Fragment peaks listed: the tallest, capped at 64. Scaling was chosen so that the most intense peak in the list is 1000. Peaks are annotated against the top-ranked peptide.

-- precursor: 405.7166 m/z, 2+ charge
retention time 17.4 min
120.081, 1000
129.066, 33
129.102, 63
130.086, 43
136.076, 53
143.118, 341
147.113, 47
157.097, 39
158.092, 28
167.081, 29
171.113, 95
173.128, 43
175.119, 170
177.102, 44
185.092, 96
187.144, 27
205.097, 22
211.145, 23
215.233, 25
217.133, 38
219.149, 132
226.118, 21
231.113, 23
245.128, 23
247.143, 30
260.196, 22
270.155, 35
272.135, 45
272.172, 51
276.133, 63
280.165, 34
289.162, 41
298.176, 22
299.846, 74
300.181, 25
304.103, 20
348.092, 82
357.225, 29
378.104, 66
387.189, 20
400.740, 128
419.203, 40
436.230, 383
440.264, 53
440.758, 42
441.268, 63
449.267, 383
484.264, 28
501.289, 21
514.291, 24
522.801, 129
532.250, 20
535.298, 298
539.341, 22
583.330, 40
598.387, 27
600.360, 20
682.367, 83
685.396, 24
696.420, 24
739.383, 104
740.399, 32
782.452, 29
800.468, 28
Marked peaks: y1 +R 175.119; y2 +N 289.162; y3 +F 436.230; y4 +V 535.298; y5 +F 682.367; y6 +G 739.383; b2 +AG 129.066; b3 +F 276.133; y1-NH3 158.092; y2-NH3 272.135; y3-NH3 419.203; GF-CO internal 177.102; GF internal 205.097; FV-CO internal 219.149; FV internal 247.143; imm F 120.081
Top candidate: AGFVFNR
Conf.: 99%
Runners-up: nothing close
PTMs: none
Chemical formula: C38H55N11O9
Calculated mass: 809.4184 Da
Error: +0.3 ppm
Cleavages seen: 6 of 6
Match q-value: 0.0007
Order not fixed by the main ion series: none

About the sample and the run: The sample was digested using trypsin. Note that the data were acquired on Q Exactive HF with HCD fragmentation.